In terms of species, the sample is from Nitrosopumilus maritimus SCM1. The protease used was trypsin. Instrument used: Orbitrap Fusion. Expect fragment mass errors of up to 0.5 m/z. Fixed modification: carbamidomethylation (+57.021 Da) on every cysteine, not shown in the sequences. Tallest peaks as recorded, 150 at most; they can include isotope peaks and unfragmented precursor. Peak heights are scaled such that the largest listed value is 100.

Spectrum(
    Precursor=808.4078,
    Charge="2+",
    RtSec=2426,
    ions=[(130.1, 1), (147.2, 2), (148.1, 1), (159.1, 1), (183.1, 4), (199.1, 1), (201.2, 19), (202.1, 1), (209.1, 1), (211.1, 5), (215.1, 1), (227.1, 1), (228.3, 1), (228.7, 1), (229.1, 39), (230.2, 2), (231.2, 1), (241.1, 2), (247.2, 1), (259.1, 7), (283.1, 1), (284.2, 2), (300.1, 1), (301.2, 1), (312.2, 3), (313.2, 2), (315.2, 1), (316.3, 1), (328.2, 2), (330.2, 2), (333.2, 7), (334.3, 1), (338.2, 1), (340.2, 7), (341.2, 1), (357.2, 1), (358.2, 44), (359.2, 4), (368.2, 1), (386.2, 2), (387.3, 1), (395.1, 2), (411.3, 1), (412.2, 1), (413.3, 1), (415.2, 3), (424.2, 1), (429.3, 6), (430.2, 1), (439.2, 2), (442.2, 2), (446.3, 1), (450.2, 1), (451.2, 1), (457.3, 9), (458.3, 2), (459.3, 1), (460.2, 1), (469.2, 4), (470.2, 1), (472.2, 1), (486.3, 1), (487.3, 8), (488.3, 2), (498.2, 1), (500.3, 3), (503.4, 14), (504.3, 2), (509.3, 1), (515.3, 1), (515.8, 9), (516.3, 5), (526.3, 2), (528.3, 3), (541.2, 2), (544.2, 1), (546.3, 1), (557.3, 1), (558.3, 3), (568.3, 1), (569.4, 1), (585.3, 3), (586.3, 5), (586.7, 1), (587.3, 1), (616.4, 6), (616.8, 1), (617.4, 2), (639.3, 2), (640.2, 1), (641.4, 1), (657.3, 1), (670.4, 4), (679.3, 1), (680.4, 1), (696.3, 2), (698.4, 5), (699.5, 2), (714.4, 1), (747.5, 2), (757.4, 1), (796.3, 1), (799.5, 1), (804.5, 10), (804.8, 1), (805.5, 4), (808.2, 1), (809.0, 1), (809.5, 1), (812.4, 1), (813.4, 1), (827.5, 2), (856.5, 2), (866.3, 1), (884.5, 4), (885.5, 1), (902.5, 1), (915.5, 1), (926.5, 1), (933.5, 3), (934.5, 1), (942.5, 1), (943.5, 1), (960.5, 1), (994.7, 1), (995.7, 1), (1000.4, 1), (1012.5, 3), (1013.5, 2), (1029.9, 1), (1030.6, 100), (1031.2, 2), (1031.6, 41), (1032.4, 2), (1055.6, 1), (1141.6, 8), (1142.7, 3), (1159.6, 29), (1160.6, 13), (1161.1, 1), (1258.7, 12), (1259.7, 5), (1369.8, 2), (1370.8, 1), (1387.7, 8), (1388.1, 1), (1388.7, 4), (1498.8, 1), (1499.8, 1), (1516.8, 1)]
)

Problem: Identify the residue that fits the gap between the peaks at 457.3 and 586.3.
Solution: gap=129.0; residue=glutamate (E); residue mass=129.0

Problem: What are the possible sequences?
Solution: VEEVEPEGMIGLWK
Assignment confidence: 0.99

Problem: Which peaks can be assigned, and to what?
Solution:
201.2  a2
211.1  b2-H2O
229.1  b2
330.2  a3
333.2  y2
340.2  b3-H2O
358.2  b3
359.2  b3 M+1
439.2  b4-H2O
457.3  b4
458.3  b4 M+1
503.4  y4
504.3  y4 M+1
515.8  y9 2+
558.3  a5
586.3  b5
616.4  y5
747.5  y6
804.5  y7
933.5  y8
934.5  y8 M+1
1012.5  y9-H2O
1030.6  y9
1141.6  y10-H2O
1159.6  y10
1160.6  y10 M+1
1258.7  y11
1259.7  y11 M+1
1369.8  y12-H2O
1370.8  y12-H2O M+1
1387.7  y12

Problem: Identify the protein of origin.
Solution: Uncharacterized protein (Nmar_1081, A9A4J9), residues 74 to 87.

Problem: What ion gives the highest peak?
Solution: Assignment for m/z 1030.6: y9, i.e. the last 9 residues (PEGMIGLWK), charge 1+.

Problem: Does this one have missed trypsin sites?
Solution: None were missed.